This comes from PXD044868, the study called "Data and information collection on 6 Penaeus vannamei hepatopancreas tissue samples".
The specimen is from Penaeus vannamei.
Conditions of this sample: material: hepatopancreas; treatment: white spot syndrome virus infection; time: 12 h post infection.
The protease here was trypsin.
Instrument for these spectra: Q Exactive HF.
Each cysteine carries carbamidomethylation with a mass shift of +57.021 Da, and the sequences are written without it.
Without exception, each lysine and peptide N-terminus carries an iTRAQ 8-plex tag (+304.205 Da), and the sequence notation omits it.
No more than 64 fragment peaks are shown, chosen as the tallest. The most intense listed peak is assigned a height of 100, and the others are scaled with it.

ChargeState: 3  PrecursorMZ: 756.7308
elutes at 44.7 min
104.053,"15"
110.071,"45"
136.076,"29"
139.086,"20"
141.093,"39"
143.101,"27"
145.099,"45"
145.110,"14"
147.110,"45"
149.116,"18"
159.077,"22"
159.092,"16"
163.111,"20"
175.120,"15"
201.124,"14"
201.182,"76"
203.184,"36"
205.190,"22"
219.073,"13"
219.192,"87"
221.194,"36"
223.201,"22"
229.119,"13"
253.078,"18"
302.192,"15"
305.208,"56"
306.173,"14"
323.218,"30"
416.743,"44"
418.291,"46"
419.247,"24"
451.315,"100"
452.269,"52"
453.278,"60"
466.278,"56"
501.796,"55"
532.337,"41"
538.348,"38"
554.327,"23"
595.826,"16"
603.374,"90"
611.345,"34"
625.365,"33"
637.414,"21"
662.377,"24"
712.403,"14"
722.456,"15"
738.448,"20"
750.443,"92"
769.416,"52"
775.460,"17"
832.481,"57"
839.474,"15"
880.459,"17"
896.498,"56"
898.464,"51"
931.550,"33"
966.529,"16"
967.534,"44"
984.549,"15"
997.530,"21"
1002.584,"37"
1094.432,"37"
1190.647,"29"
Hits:
#1 NLAFFSTN(+0.98)AVEGTCK	leaning, 75%
#2 NLAFFSTNAVEGTCK with an M+1 precursor	doubtful, 20%
Matched peaks, assuming the first: y1 +K = 451.315; y2 +C = 611.345; y2++ = 306.173; y3 +T = 712.403; y4 +G = 769.416; y5 +E = 898.464; y6 +V = 997.530; b2 +NL = 532.337; b3 +A = 603.374; b4 +F = 750.443; b6 +FS = 984.549; y5-H2O = 880.459; b6-H2O = 966.529; b6-NH3 = 967.534